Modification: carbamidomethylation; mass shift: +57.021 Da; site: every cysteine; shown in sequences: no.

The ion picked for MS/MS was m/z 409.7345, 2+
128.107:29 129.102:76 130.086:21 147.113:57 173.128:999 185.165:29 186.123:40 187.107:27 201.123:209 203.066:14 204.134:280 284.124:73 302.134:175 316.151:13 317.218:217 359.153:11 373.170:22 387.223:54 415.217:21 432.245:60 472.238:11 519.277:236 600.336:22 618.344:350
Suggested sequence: SLVSDIGK
Conf.: 99%
Mods: none | Chemical formula: C35H63N9O13 | Share of listed intensity explained: 97% | Cleavages seen: 6 of 7 | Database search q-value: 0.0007 | Observed mass: 817.454 Da
Fragment annotation:
  147.113 y1
  204.134 y2
  317.218 y3
  432.245 y4
  519.277 y5
  618.344 y6
  201.123 b2
  387.223 b4
  129.102 y1-H2O
  130.086 y1-NH3
  186.123 y2-H2O
  187.107 y2-NH3
  415.217 y4-NH3
  600.336 y6-H2O
  173.128 a2
  203.066 int(SD)
  284.124 int(VSD-H2O)
  302.134 int(VSD)
  316.151 int(SDI)
  373.170 int(SDIG)

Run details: Proteins were cut into peptides with trypsin. Recorded on Orbitrap Fusion Lumos.